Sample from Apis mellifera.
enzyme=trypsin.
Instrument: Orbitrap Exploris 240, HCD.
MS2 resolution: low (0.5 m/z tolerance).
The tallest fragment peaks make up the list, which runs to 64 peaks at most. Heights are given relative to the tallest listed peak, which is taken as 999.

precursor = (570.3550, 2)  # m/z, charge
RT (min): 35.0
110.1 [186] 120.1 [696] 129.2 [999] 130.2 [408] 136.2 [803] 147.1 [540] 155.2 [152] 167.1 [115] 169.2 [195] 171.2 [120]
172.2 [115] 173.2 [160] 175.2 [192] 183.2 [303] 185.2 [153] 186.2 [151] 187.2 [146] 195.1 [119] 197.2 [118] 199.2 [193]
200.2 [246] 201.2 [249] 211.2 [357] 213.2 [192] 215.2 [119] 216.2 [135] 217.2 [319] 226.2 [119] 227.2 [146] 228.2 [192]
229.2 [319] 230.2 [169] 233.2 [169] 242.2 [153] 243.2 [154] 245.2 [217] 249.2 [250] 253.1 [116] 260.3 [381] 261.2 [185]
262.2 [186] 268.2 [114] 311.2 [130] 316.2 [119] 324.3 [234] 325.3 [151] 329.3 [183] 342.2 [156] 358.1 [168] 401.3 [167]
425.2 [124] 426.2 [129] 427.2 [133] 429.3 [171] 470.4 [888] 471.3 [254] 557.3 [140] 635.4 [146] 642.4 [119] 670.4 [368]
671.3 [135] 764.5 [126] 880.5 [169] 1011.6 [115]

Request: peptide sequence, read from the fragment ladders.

The precursor ion (m/z 570.3550, charge 2+) has a neutral mass of 1138.695 Da.

y ladder, read from the C-terminal end, beginning with water plus a proton (19.018):
y1 147.1: +128.1 = K/Q
y2 260.3: +113.2 = L/I
y4 470.4: +210.1 = a gap that fits L/I + P (order open)
y? 1011.6: +541.2 = a gap, left open
From: last y ion; to: whole peptide (MH+); difference: 128.1 = K/Q

Series: b; read from: N-terminus; start: a proton (1.007):
b2 200.2: +199.2 = a gap that fits A + K/Q (order open)
b3 329.3: +129.1 = E
b5 557.3: +228.0 = a gap that fits D + L/I, or E + V, or M + P, or N + N (order open)
b6 670.4: +113.1 = L/I
b8 880.5: +210.1 = a gap that fits L/I + P (order open)
MH+ - H2O - last b ion: 241.2 = a gap that fits K/Q + L/I (order open)

From b 200.2, y 1011.6 and the neutral mass: 71.1 = A

Partial sequence: (K/Q)AE[228.0 Da]L[210.1 Da]L(K/Q). L = Leu or Ile.

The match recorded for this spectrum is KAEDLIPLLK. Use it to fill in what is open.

DL weighs 228.111, for the gap of 228.0.
PL weighs 210.137, for the gap of 210.1.
The peptide's calculated mass is 1138.696 Da.

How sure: almost certain
Annotation: 129.2 = y1-H2O, 147.1 = y1, 183.2 = b2-NH3, 200.2 = b2, 242.2 = y2-H2O, 243.2 = y2-NH3, 260.3 = y2, 311.2 = b3-H2O, 329.3 = b3, 426.2 = b4-H2O, 427.2 = b4-NH3, 470.4 = y4, 471.3 = y4 13C, 557.3 = b5, 670.4 = b6, 671.3 = b6 13C, 880.5 = b8, 1011.6 = y9